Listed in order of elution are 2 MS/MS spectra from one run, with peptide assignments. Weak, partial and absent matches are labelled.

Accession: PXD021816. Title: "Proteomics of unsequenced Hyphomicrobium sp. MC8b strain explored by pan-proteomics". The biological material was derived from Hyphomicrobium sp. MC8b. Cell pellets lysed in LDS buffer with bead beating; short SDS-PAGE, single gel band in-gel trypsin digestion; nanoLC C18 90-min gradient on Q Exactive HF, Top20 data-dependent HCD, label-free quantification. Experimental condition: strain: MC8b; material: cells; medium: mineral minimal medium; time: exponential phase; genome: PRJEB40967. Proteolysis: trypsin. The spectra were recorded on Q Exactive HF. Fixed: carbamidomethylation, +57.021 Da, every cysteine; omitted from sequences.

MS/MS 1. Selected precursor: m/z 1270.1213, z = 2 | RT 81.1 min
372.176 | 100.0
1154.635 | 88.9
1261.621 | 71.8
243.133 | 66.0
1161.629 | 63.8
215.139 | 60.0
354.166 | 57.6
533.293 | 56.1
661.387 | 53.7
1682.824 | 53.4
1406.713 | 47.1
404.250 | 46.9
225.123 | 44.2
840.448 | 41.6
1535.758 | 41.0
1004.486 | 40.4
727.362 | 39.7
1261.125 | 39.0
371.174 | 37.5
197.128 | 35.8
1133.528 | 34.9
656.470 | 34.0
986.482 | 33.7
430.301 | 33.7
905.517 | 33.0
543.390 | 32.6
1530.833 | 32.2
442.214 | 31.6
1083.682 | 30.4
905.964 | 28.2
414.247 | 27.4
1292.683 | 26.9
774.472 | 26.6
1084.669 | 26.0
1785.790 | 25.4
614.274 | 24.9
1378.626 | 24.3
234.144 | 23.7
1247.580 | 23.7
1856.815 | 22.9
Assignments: y(2) +SK at 234.14, y(4) +VA at 404.25, y(5) +E at 533.29, y(6) +K at 661.39, y(7) +L at 774.47, y(8) +M at 905.52, y(11) +GAQ at 1161.63, y(13) +NM at 1406.71, y(14) +E at 1535.76, y(15) +F at 1682.82, y(16)^2 +K at 905.96, b(2) +EI at 243.13, b(3) +E at 372.18, b(8) at 1004.49, b(9) +E at 1133.53, b(10) +N at 1247.58, b(11) +M at 1378.63, b(2)-H2O at 225.12, b(3)-H2O at 354.17, b(8)-H2O at 986.48, a(2) at 215.14, precursor-H2O^2 at 1261.13, precursor-NH3^2 at 1261.62
Candidate: EIELEDKFENMGAQMLKEVASK
Match confidence: very high
Matched intensity: 64%; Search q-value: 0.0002

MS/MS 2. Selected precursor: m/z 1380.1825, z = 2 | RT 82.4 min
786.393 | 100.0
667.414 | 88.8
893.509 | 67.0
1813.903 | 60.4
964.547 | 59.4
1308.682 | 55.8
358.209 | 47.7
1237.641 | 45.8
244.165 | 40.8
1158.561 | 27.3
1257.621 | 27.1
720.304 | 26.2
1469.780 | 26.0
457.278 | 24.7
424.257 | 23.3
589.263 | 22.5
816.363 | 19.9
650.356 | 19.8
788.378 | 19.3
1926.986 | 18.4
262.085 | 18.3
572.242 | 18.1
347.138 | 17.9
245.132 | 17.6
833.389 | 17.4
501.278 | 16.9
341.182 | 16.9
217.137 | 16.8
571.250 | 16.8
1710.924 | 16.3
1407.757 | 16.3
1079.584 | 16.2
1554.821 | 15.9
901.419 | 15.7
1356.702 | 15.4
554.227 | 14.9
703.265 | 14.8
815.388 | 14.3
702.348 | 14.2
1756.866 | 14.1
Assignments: y(4) at 501.28, y(7) +GPM at 786.39, y(8) +D at 901.42, y(11) +SAV at 1158.56, y(12) +V at 1257.62, y(13) +V at 1356.70, y(14) +L at 1469.78, y(17) +GAI at 1710.92, b(2) +NM(ox) at 262.09
Candidate: NM(ox)ITGAAQMDGAILVVSAVDGPMPQTR
Match confidence: low
Other contenders: NMITGAAQM(ox)DGAILVVSAVDGPMPQTR, low
The doubt is over which residue is modified.